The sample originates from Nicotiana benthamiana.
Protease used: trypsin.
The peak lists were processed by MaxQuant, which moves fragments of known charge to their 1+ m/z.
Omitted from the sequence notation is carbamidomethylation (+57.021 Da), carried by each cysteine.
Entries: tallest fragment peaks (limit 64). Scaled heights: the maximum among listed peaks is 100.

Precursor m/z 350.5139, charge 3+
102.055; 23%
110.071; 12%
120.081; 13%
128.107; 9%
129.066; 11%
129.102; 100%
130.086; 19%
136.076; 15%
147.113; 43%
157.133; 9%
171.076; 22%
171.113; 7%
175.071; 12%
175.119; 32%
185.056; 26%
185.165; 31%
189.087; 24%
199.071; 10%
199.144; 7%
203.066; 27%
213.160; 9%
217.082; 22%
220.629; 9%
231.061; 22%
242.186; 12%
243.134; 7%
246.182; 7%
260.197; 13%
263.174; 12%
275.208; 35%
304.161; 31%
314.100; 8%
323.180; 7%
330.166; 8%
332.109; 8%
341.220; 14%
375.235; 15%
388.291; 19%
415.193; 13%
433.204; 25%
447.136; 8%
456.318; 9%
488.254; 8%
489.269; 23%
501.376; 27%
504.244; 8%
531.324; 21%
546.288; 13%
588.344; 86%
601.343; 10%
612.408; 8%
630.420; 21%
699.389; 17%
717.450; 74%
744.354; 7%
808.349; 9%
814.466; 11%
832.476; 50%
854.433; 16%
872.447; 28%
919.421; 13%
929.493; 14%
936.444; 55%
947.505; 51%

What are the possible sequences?
LKDM(+15.99)LEER [99%]

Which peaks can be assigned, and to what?
immonium E 102.055
y1+ 175.119
b2+ 242.186
y2+ 304.161
y3-H2O+ 415.193
y3+ 433.204
b4+ 504.244
y4+ 546.288
y6-CH4SO+ 744.354
y6+ 808.349
y7-CH4SO+ 872.447
y7-NH3+ 919.421
y7+ 936.444

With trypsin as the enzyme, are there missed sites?
Yes, 1; the enzyme did not cut after K2.

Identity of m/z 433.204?
m/z 433.204 is due to y3+, that is, the last 3 residues (EER), charge 1+.

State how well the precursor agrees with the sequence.
m/z (calc) = 350.5147; error = -2.3 ppm.